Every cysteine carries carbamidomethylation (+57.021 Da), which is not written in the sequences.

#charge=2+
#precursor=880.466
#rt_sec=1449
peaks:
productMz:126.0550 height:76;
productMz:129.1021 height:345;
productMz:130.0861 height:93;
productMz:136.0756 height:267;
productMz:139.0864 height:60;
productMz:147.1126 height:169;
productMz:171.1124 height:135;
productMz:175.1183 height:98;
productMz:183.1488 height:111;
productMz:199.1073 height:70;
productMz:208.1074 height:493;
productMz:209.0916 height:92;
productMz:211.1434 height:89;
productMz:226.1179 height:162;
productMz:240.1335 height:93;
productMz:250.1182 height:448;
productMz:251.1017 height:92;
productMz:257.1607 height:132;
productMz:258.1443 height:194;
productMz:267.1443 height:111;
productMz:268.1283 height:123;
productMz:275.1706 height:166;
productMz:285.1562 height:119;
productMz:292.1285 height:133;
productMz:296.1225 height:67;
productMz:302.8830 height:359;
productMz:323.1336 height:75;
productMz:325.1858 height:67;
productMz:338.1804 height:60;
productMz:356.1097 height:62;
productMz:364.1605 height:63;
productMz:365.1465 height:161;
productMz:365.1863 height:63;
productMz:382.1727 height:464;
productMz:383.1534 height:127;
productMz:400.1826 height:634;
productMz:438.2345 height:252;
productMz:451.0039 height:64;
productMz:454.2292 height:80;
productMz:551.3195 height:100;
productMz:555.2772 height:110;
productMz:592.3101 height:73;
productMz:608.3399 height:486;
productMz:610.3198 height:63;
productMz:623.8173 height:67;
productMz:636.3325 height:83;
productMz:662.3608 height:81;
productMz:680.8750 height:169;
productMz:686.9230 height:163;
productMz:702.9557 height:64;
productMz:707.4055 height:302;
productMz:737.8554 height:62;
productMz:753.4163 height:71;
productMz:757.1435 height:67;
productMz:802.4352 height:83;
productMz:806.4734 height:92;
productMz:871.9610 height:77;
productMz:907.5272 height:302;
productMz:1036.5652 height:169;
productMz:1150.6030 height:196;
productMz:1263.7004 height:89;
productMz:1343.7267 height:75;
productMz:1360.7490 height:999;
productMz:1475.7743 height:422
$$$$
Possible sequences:
- [Acetyl]-NKDPLNETVVGLYQK (90%)
- NK[Acetyl]DPLNETVVGLYQK (5%)
Calculated mass: 1758.9152 Da | Matched intensity: 70% | Cleavages seen: 14 of 14 | Order taken from the database: none
Explained peaks (top candidate): 129.1021 is y1-18, 130.0861 is y1-17, 136.0756 is immonium Y, 147.1126 is y1, 171.1124 is internal GL, 183.1488 is internal PL-28, 211.1434 is internal PL, 257.1607 is a2, 258.1443 is y2-17, 267.1443 is b2-18, 268.1283 is b2-17, 275.1706 is y2, 285.1562 is b2, 292.1285 is internal YQ, 325.1858 is internal PLN, 382.1727 is b3-18, 383.1534 is b3-17, 400.1826 is b3, 438.2345 is y3, 454.2292 is internal PLNE, 551.3195 is y4, 555.2772 is internal PLNET, 592.3101 is b5-18, 608.3399 is y5, 610.3198 is b5, 680.8750 is y12^2, 707.4055 is y6, 802.4352 is y14^2, 806.4734 is y7, 871.9610 is precursor-17^2, 907.5272 is y8, 1036.5652 is y9, 1150.6030 is y10, 1263.7004 is y11, 1343.7267 is y12-17, 1360.7490 is y12, 1475.7743 is y13

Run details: Organism(s): Mus musculus. Conditions of this sample: treatment: IgG control pull-down. The peptides come from proteins digested with trypsin. The spectra come from Q Exactive, and fragmentation was by HCD.